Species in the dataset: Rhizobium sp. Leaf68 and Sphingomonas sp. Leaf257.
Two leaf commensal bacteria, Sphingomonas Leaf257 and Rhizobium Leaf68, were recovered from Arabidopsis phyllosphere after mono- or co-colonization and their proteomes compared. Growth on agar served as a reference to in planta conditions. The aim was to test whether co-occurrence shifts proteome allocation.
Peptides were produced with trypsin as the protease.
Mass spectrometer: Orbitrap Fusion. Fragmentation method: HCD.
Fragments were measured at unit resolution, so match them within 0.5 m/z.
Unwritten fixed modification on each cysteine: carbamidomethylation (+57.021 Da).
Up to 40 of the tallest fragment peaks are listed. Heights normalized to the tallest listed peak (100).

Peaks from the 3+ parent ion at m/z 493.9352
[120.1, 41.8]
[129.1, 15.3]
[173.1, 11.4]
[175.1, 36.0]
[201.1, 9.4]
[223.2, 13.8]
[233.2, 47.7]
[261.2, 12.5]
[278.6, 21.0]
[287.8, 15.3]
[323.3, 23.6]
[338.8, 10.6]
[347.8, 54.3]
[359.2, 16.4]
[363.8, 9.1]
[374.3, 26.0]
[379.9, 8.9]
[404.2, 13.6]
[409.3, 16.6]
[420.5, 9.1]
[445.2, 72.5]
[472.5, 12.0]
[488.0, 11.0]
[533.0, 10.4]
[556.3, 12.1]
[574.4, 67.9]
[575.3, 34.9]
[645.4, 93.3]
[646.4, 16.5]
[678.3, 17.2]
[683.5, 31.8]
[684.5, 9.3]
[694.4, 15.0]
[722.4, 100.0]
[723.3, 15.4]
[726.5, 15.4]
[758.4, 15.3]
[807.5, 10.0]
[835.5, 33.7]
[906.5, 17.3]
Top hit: TTRDTFLAEAAKR [almost certain, 99%]
Elemental formula: C63H106N20O21; Calculated mass: 1478.7841 Da; Measured neutral mass: 1478.784 Da; Residues whose order the peaks leave open: T1-R3, D4-F6, A11-K12
Interpreted peaks:
[120.1, 41.8] [Imm-F]
[129.1, 15.3] [none]
[173.1, 11.4] [none]
[175.1, 36.0] [y(1)]
[201.1, 9.4] [none]
[223.2, 13.8] [y(4)²⁺]
[233.2, 47.7] [none]
[261.2, 12.5] [none]
[278.6, 21.0] [none]
[287.8, 15.3] [y(5)²⁺]
[323.3, 23.6] [y(6)²⁺]
[338.8, 10.6] [none]
[347.8, 54.3] [none]
[359.2, 16.4] [b(3)]
[363.8, 9.1] [none]
[374.3, 26.0] [y(3)]
[379.9, 8.9] [y(7)²⁺]
[404.2, 13.6] [none]
[409.3, 16.6] [b(7)-H2O²⁺]
[420.5, 9.1] [none]
[445.2, 72.5] [y(4)]
[472.5, 12.0] [none]
[488.0, 11.0] [precursor-H2O³⁺]
[533.0, 10.4] [none]
[556.3, 12.1] [y(5)-H2O]
[574.4, 67.9] [y(5)]
[575.3, 34.9] [none]
[645.4, 93.3] [y(6)]
[646.4, 16.5] [y(6) 13C]
[678.3, 17.2] [none]
[683.5, 31.8] [none]
[684.5, 9.3] [none]
[694.4, 15.0] [none]
[722.4, 100.0] [b(6)]
[723.3, 15.4] [b(6) 13C]
[726.5, 15.4] [none]
[758.4, 15.3] [y(7)]
[807.5, 10.0] [none]
[835.5, 33.7] [b(7)]
[906.5, 17.3] [b(8)]